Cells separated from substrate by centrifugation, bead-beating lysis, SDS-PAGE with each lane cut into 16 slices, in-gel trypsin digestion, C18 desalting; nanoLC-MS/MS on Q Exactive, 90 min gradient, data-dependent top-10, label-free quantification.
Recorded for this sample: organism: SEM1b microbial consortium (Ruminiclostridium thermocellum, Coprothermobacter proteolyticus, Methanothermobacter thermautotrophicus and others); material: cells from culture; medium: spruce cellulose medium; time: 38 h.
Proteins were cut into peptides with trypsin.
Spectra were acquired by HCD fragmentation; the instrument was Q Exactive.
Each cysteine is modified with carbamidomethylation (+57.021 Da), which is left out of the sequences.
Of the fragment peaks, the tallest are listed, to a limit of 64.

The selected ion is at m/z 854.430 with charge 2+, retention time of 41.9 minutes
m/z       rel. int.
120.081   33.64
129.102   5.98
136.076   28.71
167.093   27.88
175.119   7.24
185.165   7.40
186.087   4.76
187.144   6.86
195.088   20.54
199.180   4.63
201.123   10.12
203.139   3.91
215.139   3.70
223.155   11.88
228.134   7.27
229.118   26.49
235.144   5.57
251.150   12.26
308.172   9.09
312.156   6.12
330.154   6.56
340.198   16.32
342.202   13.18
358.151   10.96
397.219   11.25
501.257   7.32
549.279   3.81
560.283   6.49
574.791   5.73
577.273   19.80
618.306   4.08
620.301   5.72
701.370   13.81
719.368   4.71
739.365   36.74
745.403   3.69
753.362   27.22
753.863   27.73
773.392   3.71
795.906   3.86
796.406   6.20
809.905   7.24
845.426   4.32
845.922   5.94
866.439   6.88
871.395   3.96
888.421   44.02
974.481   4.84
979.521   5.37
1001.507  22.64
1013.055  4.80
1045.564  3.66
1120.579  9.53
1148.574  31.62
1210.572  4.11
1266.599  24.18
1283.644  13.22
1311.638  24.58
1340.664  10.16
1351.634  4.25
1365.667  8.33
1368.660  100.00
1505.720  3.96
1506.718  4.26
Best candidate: RGSFEPVDLFYGHIA
Confidence: 0.99
Mods: none | Elemental formula: C80H114N20O22 | Monoisotopic mass: 1706.8417 Da | Bond coverage: 9 of 14 | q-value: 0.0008 | Species: Thermoclostridium stercorarium
Peak labels:
- 120.081: Imm-F
- 136.076: Imm-Y
- 167.093: internal GH-CO
- 195.088: internal GH
- 201.123: internal DL-CO
- 203.139: y2+
- 223.155: internal HI-CO
- 229.118: internal DL
- 251.150: internal HI
- 308.172: internal GHI
- 312.156: internal PVD
- 340.198: y3+
- 358.151: internal YGH
- 397.219: y4+
- 501.257: b9++
- 549.279: a5+
- 560.283: y5+
- 574.791: b10++
- 577.273: b5+
- 745.403: a7+
- 753.362: b13++
- 753.863: b13++ iso1
- 773.392: b7+
- 809.905: b14++
- 845.426: prec-H2O++
- 845.922: prec-NH3++
- 871.395: b8-NH3+
- 888.421: b8+
- 1001.507: b9+
- 1120.579: a10+
- 1148.574: b10+
- 1283.644: a11+
- 1311.638: b11+
- 1340.664: a12+
- 1351.634: b12-NH3+
- 1368.660: b12+
- 1505.720: b13+
- 1506.718: b13+ iso1